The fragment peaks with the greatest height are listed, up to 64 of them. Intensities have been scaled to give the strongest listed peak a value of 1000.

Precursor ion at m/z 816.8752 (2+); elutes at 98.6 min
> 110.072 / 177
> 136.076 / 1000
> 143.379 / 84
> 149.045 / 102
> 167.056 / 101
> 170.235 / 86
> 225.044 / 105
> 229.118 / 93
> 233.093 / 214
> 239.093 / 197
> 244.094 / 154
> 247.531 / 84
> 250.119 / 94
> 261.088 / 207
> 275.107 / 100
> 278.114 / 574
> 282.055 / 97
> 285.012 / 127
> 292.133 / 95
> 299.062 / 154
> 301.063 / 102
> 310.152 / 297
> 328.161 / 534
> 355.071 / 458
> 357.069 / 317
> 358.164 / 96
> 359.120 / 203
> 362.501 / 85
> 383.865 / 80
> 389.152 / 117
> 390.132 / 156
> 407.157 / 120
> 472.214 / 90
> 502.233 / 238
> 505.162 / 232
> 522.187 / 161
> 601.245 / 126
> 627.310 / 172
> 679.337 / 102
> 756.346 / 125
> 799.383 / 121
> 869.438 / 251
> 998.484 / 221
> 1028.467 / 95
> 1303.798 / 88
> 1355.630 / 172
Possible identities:
1) YNEDLELEDAIHTA (99%)
Chemical formula: C70H105N17O28
Monoisotopic mass: 1631.7315 Da
Precursor error: +2.7 ppm
Neutral mass: 1631.736 Da
Specificity: one end was not made by the enzyme
Residues the ladder does not order: Y1-N2, D9-I11, H12-A14
Matched peaks: 136.08 immonium Y, 278.11 b2+, 328.16 y3+, 310.15 y3-H2O+, 869.44 y8+, 505.16 b4-NH3+, 998.48 y9+, 261.09 b2-NH3+, 359.12 int. NED, 110.07 immonium H, 627.31 y6+, 1355.63 y12+, 522.19 b4+, 390.13 b3-NH3+, 244.09 int. NE, 756.35 y7+, 407.16 b3+, 389.15 b3-H2O+, 358.16 int. EDL, 250.12 a2+, 229.12 int. DL

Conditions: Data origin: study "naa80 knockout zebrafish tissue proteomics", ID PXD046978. The analysed material came from Danio rerio. Sample conditions: material: gut; genotype: wild type. Enzyme: trypsin. The fragmentation method was HCD, and the measurements were made on Orbitrap Exploris 480.